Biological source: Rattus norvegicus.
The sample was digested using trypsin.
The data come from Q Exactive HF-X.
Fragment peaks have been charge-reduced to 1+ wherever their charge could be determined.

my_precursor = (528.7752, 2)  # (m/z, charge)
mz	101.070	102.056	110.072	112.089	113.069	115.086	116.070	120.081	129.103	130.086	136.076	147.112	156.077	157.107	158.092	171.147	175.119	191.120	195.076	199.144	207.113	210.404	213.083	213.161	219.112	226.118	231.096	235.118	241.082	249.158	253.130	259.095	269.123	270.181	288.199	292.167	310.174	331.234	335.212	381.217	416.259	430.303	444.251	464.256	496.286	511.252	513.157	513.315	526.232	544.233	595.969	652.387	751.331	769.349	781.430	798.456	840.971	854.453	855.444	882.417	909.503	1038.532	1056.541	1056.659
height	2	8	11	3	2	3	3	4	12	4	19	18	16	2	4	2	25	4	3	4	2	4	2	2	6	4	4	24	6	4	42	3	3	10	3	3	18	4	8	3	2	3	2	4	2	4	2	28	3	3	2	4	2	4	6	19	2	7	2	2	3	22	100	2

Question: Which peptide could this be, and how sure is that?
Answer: EEERPQIR
Estimated probability: 0.99
Runners-up: none found

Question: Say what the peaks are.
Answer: imm Q (101.070) | a1 (102.056) | y1-H2O (157.107) | y1-NH3 (158.092) | y1 (175.119) | a2 (231.096) | b2-H2O (241.082) | b2 (259.095) | y2 (288.199) | y5++ (335.212) | y3 (416.259) | y7++ (464.256) | y4-NH3 (496.286) | y4 (513.315) | b4-H2O (526.232) | b4 (544.233) | y5-NH3 (652.387) | b6-H2O (751.331) | b6 (769.349) | y6-NH3 (781.430) | y6 (798.456) | b7 (882.417) | y7-H2O (909.503) | p (1056.541)

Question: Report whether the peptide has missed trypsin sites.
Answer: No.

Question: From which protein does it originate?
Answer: Unconventional myosin-Va (Myo5a, A0A8I5ZJ51), residues 1190 to 1197.